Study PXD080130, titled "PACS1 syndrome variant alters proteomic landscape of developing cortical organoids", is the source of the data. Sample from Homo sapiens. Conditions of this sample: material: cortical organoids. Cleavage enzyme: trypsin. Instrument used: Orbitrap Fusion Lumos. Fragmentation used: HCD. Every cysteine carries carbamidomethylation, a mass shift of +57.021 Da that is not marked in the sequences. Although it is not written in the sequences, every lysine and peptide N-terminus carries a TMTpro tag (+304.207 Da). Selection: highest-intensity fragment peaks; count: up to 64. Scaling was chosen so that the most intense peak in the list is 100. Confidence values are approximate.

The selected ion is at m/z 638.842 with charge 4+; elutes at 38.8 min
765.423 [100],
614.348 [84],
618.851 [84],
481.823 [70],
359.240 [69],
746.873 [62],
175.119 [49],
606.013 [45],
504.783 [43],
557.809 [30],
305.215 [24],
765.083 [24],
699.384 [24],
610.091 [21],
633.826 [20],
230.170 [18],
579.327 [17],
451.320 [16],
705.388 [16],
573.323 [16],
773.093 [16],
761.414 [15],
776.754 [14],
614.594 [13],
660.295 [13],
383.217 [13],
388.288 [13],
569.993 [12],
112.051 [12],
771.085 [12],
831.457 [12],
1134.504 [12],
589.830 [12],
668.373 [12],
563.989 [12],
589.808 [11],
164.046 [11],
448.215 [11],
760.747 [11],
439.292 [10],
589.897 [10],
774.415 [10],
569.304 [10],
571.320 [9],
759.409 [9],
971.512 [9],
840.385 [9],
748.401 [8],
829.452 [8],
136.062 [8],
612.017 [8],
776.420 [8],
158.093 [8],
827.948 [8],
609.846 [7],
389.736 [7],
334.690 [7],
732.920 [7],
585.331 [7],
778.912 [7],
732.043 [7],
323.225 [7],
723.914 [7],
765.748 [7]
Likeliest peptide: RKS[+79.9663]PEEESRPPPDLAR (prob. 0.99)
Modified residues: phosphorylation on S3
Molecular formula: C94[13C]14H181N28[15N]4O36P
Calculated monoisotopic mass: 2551.3405 Da
Matched intensity: 48%
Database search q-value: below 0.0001
Neutral mass: 2551.339 Da
Residues whose order the peaks leave open: R1-S3, P4-E5, S8-R9, P12-D13, L14-A15
Identified fragments: 158.093 (y1-NH3), 175.119 (y1), 305.215 (intact tag), 334.690 (y6^2), 359.240 (y3), 383.217 (y7^2), 481.823 (b3-H3PO4^2), 504.783 (y9^2), 569.304 (y10^2), 571.320 (y5), 614.348 (parent-H3PO4^4), 614.594 (parent-H3PO4^4 iso1), 633.826 (y11^2), 668.373 (y6), 723.914 (b7-H3PO4^2), 732.043 (b13^3), 746.873 (y13^2), 748.401 (y7-NH3), 765.423 (y7)